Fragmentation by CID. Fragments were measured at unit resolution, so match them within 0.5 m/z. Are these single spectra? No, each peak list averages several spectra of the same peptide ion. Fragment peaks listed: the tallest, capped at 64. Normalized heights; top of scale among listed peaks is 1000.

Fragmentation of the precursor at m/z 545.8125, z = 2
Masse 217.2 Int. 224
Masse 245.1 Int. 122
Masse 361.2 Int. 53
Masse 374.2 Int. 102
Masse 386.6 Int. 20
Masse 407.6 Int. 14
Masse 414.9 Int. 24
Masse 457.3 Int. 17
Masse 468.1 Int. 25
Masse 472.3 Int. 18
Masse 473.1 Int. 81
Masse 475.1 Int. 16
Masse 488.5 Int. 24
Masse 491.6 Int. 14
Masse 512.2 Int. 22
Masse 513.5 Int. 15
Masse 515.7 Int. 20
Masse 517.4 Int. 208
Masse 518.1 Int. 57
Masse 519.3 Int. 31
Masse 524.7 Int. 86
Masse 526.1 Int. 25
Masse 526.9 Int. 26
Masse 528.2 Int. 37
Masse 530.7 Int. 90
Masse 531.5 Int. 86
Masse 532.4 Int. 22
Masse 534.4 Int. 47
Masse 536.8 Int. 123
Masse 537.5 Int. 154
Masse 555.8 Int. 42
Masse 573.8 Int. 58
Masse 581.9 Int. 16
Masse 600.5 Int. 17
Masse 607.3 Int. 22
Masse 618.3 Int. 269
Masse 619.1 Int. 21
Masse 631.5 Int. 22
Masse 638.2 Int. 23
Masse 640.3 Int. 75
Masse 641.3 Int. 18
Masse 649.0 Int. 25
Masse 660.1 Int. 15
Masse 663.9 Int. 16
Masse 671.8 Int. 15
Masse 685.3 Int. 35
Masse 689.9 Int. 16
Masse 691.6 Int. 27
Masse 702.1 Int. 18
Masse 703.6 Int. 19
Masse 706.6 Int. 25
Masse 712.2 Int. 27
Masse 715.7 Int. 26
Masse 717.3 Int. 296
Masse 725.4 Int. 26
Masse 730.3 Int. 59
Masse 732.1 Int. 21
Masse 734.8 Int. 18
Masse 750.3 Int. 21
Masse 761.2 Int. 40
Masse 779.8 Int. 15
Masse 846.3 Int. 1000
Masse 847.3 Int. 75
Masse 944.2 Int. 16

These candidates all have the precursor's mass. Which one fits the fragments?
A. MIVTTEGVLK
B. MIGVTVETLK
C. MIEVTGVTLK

C, which is MIEVTGVTLK.

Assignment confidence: almost certain
Matched peaks: [(217.2, "a2"), (245.1, "b2"), (361.2, "y3"), (374.2, "b3"), (473.1, "b4"), (517.4, "y5"), (536.8, "precursor-H2O²⁺"), (618.3, "y6"), (712.2, "b7-H2O"), (717.3, "y7"), (730.3, "b7"), (846.3, "y8"), (847.3, "y8 iso1")]